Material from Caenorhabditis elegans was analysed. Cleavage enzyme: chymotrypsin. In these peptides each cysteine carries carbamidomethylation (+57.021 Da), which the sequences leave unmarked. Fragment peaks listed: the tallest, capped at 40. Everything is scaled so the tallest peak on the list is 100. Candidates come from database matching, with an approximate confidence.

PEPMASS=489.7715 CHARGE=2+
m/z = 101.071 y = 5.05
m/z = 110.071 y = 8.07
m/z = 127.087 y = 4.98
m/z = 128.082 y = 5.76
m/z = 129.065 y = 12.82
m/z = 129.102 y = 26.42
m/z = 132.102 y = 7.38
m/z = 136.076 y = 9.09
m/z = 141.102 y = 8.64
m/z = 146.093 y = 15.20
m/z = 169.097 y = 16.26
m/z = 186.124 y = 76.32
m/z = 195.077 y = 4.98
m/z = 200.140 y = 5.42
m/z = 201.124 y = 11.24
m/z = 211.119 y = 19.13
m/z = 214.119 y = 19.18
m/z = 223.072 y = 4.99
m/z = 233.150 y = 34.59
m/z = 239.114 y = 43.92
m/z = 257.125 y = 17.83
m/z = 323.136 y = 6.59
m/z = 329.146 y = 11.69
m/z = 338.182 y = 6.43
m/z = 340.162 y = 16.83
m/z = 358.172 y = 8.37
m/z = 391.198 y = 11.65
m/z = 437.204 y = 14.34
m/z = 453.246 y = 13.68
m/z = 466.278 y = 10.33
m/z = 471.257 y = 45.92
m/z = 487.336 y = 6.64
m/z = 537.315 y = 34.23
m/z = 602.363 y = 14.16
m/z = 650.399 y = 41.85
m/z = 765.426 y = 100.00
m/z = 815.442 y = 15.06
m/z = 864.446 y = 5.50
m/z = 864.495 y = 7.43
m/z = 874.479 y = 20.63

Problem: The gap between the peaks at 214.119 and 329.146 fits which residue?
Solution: The residue mass of aspartate (D) is 115.027, which matches the gap of 115.027.

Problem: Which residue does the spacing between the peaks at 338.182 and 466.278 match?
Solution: Between the peaks lies a gap of 128.096, matching lysine (K), for which the residue mass is 128.095.

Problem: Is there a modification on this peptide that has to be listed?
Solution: The answer is no.

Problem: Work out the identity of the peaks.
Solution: y2 338.182 | y3 466.278 | y4 537.315 | y5 650.399 | y6 765.426 | y7 864.495 | b2 214.119 | b3 329.146 | a2 186.124 | internal AK 200.140 | Y immonium 136.076

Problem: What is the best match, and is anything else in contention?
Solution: NVDIAKRY
Probability correct: 0.99

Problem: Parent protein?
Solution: C2H2-type domain-containing protein (oef-1, G4SGI5), residues 201 to 208.

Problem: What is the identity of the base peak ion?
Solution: The signal at m/z 765.426 is annotated y6: the last 6 residues (DIAKRY), charge 1+.